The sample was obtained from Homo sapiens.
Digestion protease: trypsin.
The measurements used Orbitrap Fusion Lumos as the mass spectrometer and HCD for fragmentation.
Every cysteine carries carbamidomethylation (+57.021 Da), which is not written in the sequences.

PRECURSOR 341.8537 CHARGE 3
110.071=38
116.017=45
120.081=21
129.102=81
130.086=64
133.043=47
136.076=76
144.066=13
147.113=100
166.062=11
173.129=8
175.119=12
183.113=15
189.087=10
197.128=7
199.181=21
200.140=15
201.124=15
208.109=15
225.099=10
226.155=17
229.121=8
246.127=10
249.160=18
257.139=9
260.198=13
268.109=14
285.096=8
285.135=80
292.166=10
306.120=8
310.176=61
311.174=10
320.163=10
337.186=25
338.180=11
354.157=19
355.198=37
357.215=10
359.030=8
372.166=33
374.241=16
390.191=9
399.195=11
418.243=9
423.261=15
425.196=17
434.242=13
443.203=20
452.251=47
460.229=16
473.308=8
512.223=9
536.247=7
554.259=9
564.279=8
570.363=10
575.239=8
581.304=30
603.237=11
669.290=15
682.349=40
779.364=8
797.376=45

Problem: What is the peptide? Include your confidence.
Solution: LLDTYRDK
Estimated confidence: very high
Other possibilities: none

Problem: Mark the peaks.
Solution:
m/z 129.102: y1-H2O+
m/z 130.086: y1-NH3+
m/z 136.076: imm Y
m/z 147.113: y1+
m/z 199.181: a2+
m/z 390.191: y6-H2O++
m/z 399.195: y6++
m/z 418.243: y3+
m/z 536.247: internal DTYR
m/z 564.279: y4-NH3+
m/z 581.304: y4+
m/z 682.349: y5+
m/z 779.364: y6-H2O+
m/z 797.376: y6+
Looks chimeric with: KPEPPVNLK (3+, m/z 341.21): b2+ 226.155, y2+ 260.198, b3+ 355.198, y3+ 374.241, b4+ 452.251, y4+ 473.308, y5+ 570.363